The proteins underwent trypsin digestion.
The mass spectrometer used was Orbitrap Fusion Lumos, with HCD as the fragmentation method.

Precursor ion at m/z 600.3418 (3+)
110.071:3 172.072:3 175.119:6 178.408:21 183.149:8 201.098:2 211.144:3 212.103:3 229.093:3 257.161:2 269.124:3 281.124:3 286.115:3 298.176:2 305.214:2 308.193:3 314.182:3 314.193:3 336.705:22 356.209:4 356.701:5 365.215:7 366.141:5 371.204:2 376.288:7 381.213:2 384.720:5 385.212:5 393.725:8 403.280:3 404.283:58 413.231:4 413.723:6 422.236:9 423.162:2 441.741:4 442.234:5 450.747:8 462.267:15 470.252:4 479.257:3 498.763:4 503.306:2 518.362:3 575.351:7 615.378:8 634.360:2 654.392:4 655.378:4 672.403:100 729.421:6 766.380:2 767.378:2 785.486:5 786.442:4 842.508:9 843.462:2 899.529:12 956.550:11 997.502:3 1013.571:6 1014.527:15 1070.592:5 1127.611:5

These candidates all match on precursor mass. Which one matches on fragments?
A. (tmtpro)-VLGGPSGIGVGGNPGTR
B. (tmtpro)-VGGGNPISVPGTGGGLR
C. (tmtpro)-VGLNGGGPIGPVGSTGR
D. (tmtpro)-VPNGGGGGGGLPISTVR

Choice D ((tmtpro)-VPNGGGGGGGLPISTVR). For the b and y ions, the match counts are 2 for A, 7 for B, 5 for C and 18 for D.

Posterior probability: 99%
Interpreted peaks:
172.07  int. NG
175.12  y1
183.15  int. LP-CO
211.14  int. LP
212.10  int. PN
229.09  int. NGG
257.16  y2-NH3
269.12  int. PNG
286.12  int. NGGG
298.18  int. PIS
305.21  intact tag
336.71  y6 2+
376.29  a1
404.28  b1
462.27  y4
575.35  y5
615.38  b3
654.39  b4-H2O
655.38  b4-NH3
672.40  b4
729.42  b5
785.49  y7
786.44  b6
842.51  y8
843.46  b7
899.53  y9
956.55  y10
997.50  b10-NH3
1013.57  y11
1014.53  b10
1070.59  y12
1127.61  b11